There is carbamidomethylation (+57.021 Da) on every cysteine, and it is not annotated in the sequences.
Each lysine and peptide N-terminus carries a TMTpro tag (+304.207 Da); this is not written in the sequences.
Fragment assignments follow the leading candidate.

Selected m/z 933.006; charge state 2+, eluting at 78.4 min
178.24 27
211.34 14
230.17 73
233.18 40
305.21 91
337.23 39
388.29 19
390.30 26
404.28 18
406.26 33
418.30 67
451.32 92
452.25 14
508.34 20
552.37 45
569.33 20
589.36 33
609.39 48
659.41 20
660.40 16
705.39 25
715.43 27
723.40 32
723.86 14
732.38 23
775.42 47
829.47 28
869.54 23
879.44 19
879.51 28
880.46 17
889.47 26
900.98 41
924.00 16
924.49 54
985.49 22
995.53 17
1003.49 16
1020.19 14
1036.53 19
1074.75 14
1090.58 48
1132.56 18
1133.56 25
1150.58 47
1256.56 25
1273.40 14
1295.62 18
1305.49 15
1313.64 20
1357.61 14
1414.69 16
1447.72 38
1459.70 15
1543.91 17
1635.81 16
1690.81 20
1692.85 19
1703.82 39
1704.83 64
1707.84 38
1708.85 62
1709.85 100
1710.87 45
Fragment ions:
- y1 +K, 451.32
- y2 +T, 552.37
- y3 +Y, 715.43
- y4 +N, 829.47
- y6 +NF, 1090.58
- y10, 1447.72
- b1 +L, 418.30
- b3 +GN, 589.36
- b4 +A, 660.40
- b5 +D, 775.42
- b6 +N, 889.47
- b7 +F, 1036.53
- b8 +N, 1150.58
- b9 +Y, 1313.64
- b10 +T, 1414.69
- b8-H2O, 1132.56
- b8-NH3, 1133.56
- b9-H2O, 1295.62
- a1, 390.30
- precursor-H2O++, 924.00
- precursor-NH3++, 924.49
- tag ion, 305.21
Proposed sequence: LGNADNFNYTK
Assignment confidence: near certain, 99%
Mods: only the fixed ones | Explained intensity: 41% | Backbone bonds with an ion: 9 of 10 | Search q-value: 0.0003 | Protein match: Unconventional myosin-Va (MYO5A, Q9Y4I1)

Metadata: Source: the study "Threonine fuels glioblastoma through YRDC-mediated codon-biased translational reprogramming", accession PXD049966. Sample from Homo sapiens. Sample conditions: strain: GSC456; material: glioblastoma stem cells; health: glioblastoma; fraction: 04. Proteins were cut into peptides with trypsin. Acquisition: HCD on Orbitrap Fusion Lumos.